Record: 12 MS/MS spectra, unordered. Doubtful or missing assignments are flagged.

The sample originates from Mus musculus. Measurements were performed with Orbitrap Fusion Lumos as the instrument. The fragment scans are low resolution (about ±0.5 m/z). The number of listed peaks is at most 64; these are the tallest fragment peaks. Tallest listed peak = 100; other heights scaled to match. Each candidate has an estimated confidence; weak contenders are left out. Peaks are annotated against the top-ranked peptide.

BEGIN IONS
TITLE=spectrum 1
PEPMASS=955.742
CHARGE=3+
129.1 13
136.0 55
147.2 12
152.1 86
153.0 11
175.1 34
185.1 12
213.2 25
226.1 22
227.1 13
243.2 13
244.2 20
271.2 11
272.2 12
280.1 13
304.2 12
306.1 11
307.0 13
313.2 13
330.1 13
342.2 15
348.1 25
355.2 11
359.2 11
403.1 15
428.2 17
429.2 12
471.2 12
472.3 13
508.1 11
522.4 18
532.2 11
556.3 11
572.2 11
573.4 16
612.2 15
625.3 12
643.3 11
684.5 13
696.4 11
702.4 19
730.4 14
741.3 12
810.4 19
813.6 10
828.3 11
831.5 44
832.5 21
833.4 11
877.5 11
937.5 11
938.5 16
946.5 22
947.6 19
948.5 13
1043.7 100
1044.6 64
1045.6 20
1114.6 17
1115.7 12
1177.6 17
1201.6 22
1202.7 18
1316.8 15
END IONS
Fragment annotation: {"175.1": "y1 +R", "359.2": "y3 +AL", "472.3": "y4 +L", "573.4": "y5 +T", "702.4": "y6 +E", "831.5": "y7 +E", "946.5": "y8 +D", "1043.7": "y9 +P", "522.4": "y9^2+", "1114.6": "y10 +A", "1201.6": "y11 +S", "1316.8": "y12 +D", "244.2": "b2 +RS", "612.2": "b5 +S[Phospho]SN", "741.3": "b6 +E", "828.3": "b7 +S", "696.4": "b12^2+", "271.2": "y2-NH3", "342.2": "y3-NH3", "556.3": "y5-NH3", "684.5": "y6-H2O", "226.1": "b2-H2O", "313.2": "b3-H3PO4", "643.3": "b6-H3PO4", "730.4": "b7-H3PO4", "810.4": "b7-H2O", "877.5": "b8-H3PO4", "129.1": "a1", "832.5": "y7 13C", "1044.6": "y9 13C", "1115.7": "y10 13C", "1202.7": "y11 13C"}
Likeliest peptide: RSS[Phospho]SNESFSSNQSADSAPDEETLALR
Probability correct: 40%
Competing matches: RS[Phospho]SSNESFSSNQSADSAPDEETLALR (prob. 35%); RSSS[Phospho]NESFSSNQSADSAPDEETLALR (prob. 20%)
Protein: Uncharacterized protein KIAA0513 (Kiaa0513, Q8R0A7)

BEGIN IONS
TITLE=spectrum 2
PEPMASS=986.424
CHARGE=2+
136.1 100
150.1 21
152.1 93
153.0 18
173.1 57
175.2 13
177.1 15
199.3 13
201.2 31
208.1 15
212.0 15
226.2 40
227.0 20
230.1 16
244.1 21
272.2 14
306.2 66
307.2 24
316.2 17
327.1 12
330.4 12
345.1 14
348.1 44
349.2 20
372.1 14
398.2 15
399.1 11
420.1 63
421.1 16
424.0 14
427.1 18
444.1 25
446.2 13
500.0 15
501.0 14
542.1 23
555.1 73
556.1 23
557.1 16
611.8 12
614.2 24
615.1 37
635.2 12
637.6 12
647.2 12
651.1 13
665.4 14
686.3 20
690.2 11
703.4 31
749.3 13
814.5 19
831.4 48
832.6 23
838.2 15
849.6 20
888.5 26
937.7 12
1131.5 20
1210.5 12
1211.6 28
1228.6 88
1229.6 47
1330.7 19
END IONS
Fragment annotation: {"175.2": "y1 +R", "849.6": "y8", "201.2": "b2 +SI", "316.2": "b3 +D", "244.1": "y2-H2O", "446.2": "y4-NH3", "647.2": "y6-NH3", "831.4": "y8-H2O", "1131.5": "y12-H2O", "665.4": "y14-H3PO4^2+", "1210.5": "b13-H3PO4", "173.1": "a2", "937.7": "precursor-H3PO4^2+", "832.6": "y8-H2O 13C"}
Likeliest peptide: SIDTQT[Phospho]PGGADKGSNNSSR
Probability correct: 70%
Competing matches: SIDTQTPGGADKGS[Phospho]NNSSR (prob. 10%); SIDT[Phospho]QTPGGADKGSNNSSR (prob. 5%); none of these (prob. 15%)
Protein: Protein FAM117B (Fam117b, Q3U3E2)

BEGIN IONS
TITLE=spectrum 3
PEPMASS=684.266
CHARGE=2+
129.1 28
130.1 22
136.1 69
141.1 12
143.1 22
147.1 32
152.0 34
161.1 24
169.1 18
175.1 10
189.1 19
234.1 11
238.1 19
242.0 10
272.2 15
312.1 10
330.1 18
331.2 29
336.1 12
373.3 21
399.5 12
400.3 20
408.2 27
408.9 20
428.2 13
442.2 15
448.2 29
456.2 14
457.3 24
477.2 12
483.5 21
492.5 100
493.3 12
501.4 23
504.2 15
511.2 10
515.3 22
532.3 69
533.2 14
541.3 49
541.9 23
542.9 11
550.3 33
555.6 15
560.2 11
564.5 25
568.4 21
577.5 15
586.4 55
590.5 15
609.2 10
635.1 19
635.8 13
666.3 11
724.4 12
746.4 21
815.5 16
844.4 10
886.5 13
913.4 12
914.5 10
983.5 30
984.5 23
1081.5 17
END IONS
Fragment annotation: {"147.1": "y1 +K", "331.2": "y3 +SP", "501.4": "y10^2+", "541.3": "b5", "129.1": "y1-H2O", "400.3": "y4-H3PO4"}
Likeliest peptide: KS[Phospho]ASSASGNS[Phospho]SPK
Probability correct: 25%
Competing matches: KSASSAS[Phospho]GNS[Phospho]SPK (prob. 20%); KS[Phospho]ASSAS[Phospho]GNSSPK (prob. 15%); KSAS[Phospho]SASGNS[Phospho]SPK (prob. 10%); none of these (prob. 30%)

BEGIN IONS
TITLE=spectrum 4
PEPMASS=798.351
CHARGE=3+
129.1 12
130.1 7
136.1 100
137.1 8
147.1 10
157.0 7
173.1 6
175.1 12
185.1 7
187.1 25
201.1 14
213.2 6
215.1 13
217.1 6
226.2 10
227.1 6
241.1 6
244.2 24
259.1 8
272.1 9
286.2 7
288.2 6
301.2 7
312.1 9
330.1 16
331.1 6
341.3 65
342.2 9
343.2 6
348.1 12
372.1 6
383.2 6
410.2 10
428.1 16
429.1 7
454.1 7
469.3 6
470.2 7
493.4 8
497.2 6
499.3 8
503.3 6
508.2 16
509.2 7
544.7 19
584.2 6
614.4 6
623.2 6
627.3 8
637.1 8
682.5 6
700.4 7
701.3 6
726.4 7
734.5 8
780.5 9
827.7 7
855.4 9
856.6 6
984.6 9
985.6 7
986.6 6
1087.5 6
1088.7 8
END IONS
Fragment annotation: nothing assigned
Likeliest peptide: unknown

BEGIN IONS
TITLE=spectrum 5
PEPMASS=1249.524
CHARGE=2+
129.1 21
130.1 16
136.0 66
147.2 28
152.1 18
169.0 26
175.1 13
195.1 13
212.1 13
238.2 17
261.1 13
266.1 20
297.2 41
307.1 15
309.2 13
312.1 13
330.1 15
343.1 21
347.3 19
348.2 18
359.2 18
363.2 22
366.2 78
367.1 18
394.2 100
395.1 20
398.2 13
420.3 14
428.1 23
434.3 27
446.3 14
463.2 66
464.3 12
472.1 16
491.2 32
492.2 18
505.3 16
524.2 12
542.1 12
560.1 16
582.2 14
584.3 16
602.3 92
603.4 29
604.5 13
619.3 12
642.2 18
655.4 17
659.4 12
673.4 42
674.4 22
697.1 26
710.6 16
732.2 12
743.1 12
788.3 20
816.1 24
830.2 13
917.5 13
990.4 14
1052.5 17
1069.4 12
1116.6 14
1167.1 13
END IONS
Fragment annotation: {"147.2": "y1 +K", "347.3": "y3 +SL", "434.3": "y4 +S", "505.3": "y5 +A", "602.3": "y6 +P", "673.4": "y7 +A", "917.5": "y9 +ED", "297.2": "b3 +[Gln->pyro-Glu]-QQG", "394.2": "b4 +P", "491.2": "b5 +P", "659.4": "b7 +PA", "129.1": "y1-H2O", "584.3": "y6-H2O", "655.4": "y7-H2O", "212.1": "a2", "366.2": "a4", "463.2": "a5", "395.1": "b4 13C", "603.4": "y6 13C", "674.4": "y7 13C"}
Likeliest peptide: [Gln->pyro-Glu]-QQGPPPAPANDS[Phospho]DNEEDAPASSLK
Probability correct: 99%
Competing matches: nothing close
Mods: cyclisation to pyroglutamate on the N-terminus and phosphorylation on S12
Protein: Protein TANC1 (Tanc1, Q0VGY8)
Residues the ladder does not order: Q1-G3, P6-A7, P8-E15, E16-D17, S22-L23

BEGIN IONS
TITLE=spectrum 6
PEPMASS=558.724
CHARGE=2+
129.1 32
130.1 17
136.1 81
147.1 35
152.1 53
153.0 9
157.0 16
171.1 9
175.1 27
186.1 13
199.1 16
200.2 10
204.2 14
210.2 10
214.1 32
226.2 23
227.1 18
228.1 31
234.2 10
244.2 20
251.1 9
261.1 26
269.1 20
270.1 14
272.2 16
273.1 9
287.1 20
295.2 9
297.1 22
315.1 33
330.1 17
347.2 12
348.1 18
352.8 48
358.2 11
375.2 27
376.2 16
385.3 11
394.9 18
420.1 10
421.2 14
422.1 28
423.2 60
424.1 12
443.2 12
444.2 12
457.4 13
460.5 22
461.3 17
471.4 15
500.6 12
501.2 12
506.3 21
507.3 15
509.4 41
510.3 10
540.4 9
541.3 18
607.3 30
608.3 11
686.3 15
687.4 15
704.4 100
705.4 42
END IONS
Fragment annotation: {"261.1": "y3 +GGK", "375.2": "y4 +N", "506.3": "y5 +M", "607.3": "y6 +T", "704.4": "y7 +P", "352.8": "y7^2+", "175.1": "b2 +SS", "129.1": "y1-H2O", "244.2": "y3-NH3", "157.0": "b2-H2O", "214.1": "b3-H2O", "315.1": "b4-H3PO4", "147.1": "y1 or a2", "204.2": "y2 or a3", "509.4": "precursor-H3PO4^2+", "608.3": "y6 13C", "705.4": "y7 13C"}
Likeliest peptide: SSGT[Phospho]PTMNGGK
Probability correct: 98%
Competing matches: nothing close
Mods: phosphorylation on T4
Protein: Fibroblast growth factor 12 (Fgf12, P61329)
Residues the ladder does not order: G3-T4, G9-K11

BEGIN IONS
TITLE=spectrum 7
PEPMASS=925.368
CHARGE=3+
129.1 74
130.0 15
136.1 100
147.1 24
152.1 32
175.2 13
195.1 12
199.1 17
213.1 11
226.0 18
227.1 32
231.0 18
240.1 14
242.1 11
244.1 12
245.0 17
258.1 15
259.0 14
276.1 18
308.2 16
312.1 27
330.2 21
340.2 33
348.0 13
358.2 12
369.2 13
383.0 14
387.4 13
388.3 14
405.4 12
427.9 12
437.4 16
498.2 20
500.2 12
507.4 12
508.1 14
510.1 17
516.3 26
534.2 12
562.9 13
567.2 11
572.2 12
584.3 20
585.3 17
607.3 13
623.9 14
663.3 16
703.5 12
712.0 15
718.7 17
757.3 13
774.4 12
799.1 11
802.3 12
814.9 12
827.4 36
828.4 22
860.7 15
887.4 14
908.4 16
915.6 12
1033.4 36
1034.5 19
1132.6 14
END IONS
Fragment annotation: {"147.1": "y1 +K", "276.1": "y2 +E", "405.4": "y3 +E", "534.2": "y4 +E", "663.3": "y5 +E", "516.3": "b4", "129.1": "y1-H2O", "1033.4": "y9-H3PO4", "1132.6": "y10-H3PO4", "369.2": "b3-H2O", "498.2": "b4-H2O", "231.0": "a2", "1034.5": "y9-H3PO4 13C"}
Likeliest peptide: EEKESDDKPEIEDVGS[Phospho]DEEEEEK
Probability correct: 90%
Competing matches: EEKES[Phospho]DDKPEIEDVGSDEEEEEK (prob. 5%)
Mods: phosphorylation on S16
Protein: Heat shock protein HSP 90-alpha (Hsp90aa1, P07901)
Residues the ladder does not order: E1-E4, S5-E18

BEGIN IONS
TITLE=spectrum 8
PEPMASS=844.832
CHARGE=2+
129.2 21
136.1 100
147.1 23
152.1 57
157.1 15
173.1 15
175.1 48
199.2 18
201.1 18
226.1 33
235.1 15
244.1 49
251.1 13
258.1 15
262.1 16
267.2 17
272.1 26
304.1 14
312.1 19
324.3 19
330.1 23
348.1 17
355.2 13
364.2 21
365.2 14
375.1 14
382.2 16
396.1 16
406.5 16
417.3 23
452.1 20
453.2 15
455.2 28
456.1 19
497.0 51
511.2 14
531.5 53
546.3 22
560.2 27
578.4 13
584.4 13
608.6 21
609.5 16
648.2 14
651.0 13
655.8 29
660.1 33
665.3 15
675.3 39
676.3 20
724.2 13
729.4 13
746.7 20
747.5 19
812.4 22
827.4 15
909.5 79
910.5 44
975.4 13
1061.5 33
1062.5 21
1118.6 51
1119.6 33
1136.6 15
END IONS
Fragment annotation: {"304.1": "y2 +ER", "417.3": "y3 +L", "546.3": "y4 +E", "675.3": "y5 +E", "812.4": "y6 +H", "909.5": "y7 +P", "455.2": "y7^2+", "262.1": "b3 +SSS", "375.1": "b4 +L", "497.0": "y8-H3PO4^2+", "157.1": "b2-H2O", "244.1": "b3-H2O", "147.1": "a2", "175.1": "y1 or b2", "676.3": "y5 13C", "910.5": "y7 13C"}
Likeliest peptide: SSSLGS[Phospho]T[Phospho]PHEELER
Probability correct: 85%
Competing matches: none of these (prob. 15%)
Mods: phosphorylation on S6 and phosphorylation on T7
Protein: Eukaryotic translation initiation factor 4E transporter (Eif4enif1, Q9EST3)
Residues the ladder does not order: G5-T7, E13-R14

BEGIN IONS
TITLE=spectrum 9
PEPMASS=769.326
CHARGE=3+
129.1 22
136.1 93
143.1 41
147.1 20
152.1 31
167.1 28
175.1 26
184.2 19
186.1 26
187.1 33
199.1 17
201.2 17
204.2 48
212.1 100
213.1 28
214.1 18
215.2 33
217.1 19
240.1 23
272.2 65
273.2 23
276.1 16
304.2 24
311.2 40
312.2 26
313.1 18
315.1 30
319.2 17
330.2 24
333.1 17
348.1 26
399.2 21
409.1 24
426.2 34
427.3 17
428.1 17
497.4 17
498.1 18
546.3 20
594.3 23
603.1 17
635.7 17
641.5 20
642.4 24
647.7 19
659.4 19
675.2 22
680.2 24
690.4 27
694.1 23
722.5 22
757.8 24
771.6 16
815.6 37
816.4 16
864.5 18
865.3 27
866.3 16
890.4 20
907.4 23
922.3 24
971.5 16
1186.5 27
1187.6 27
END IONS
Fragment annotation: nothing assigned
Likeliest peptide: unidentified

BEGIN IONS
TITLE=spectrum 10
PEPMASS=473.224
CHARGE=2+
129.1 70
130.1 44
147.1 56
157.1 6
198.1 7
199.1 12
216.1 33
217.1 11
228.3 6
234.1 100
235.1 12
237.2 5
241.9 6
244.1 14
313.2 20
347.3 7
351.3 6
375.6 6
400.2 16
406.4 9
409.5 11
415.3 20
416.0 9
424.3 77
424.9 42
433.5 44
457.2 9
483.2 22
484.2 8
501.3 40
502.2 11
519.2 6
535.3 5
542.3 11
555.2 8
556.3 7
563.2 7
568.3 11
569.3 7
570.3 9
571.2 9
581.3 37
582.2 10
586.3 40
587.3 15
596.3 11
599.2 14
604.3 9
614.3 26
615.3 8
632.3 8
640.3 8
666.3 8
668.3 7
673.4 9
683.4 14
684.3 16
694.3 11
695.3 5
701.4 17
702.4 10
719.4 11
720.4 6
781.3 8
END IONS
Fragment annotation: {"147.1": "y1 +K", "234.1": "y2 +S", "347.3": "y3 +I", "535.3": "y5 +ST", "244.1": "b2 +RS", "599.2": "b5 +S[Phospho]ST", "604.3": "y6-H3PO4", "313.2": "b3-H3PO4", "400.2": "b4-H3PO4", "501.3": "b5-H3PO4", "581.3": "b5-H2O", "614.3": "b6-H3PO4", "694.3": "b6-H2O", "701.4": "b7-H3PO4", "781.3": "b7-H2O", "351.3": "b7-H3PO4^2+", "216.1": "a2", "129.1": "a1 or y1-H2O", "684.3": "y6-H2O or a6", "424.3": "precursor-H3PO4^2+", "502.2": "b5-H3PO4 13C", "615.3": "b6-H3PO4 13C"}
Likeliest peptide: RSS[Phospho]STISK
Probability correct: 75%
Competing matches: RSSS[Phospho]TISK (prob. 15%); RS[Phospho]SSTISK (prob. 5%)
Protein: Potassium voltage-gated channel subfamily A member 1 (Kcna1, P16388)

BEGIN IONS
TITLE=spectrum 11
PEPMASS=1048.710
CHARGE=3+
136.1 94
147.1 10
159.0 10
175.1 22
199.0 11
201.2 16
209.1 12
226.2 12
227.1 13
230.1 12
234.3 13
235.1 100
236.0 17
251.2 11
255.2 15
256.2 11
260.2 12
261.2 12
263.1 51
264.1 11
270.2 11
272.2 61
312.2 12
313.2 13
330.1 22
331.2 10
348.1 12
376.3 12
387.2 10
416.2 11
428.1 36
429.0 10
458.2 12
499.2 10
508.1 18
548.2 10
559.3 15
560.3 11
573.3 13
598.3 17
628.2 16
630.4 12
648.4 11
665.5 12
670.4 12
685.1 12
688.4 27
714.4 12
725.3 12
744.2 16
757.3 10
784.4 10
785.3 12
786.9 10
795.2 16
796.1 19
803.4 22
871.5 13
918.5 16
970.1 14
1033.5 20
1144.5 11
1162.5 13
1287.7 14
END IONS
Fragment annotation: {"175.1": "y1 +R", "272.2": "y2 +P", "201.2": "y3^2+ +E", "458.2": "y4 +G", "559.3": "y5 +T", "688.4": "y6 +E", "803.4": "y7 +D", "1033.5": "y9 +DD", "1162.5": "y10 +E", "263.1": "b2 +DF", "376.3": "b3 +L", "255.2": "y2-NH3", "670.4": "y6-H2O", "785.3": "y7-H2O", "1144.5": "y10-H2O", "714.4": "b7-H3PO4", "235.1": "a2", "348.1": "a3", "918.5": "y8 or b16-H2O^2+", "136.1": "Y immonium"}
Likeliest peptide: DFLS[Phospho]GPDYDHVT[Phospho]GSDSEEDDDETGEPR
Probability correct: 35%
Competing matches: DFLS[Phospho]GPDYDHVTGS[Phospho]DSEEDDDETGEPR (prob. 25%); DFLS[Phospho]GPDYDHVTGSDS[Phospho]EEDDDETGEPR (prob. 20%); DFLSGPDYDHVTGS[Phospho]DS[Phospho]EEDDDETGEPR (prob. 5%); none of these (prob. 15%)

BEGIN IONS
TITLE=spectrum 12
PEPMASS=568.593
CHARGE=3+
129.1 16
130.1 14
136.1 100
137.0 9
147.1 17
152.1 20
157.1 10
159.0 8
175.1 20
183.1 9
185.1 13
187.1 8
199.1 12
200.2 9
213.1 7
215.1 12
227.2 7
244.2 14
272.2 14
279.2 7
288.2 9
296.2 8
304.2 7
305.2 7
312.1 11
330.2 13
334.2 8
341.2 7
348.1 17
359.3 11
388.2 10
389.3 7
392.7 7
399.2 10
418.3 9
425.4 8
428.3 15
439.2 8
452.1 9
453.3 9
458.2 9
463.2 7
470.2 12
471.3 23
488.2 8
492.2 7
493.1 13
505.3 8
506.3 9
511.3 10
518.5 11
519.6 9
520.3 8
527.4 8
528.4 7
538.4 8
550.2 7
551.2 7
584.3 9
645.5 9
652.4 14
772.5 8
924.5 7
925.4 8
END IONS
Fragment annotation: {"175.1": "y1 +R", "359.3": "y3 +PS", "471.3": "b5", "244.2": "y2-H2O", "341.2": "y3-H2O", "428.3": "y4-H3PO4", "584.3": "y6-H3PO4", "772.5": "y8-H3PO4", "183.1": "b2-NH3", "453.3": "b5-H2O", "136.1": "Y immonium"}
Likeliest peptide: AQSPSYVTSTGVS[Phospho]PSR
Probability correct: 65%
Competing matches: AQSPSYVTSTGVSPS[Phospho]R (prob. 25%)
Protein: Plakophilin-4 (Pkp4, Q68FH0)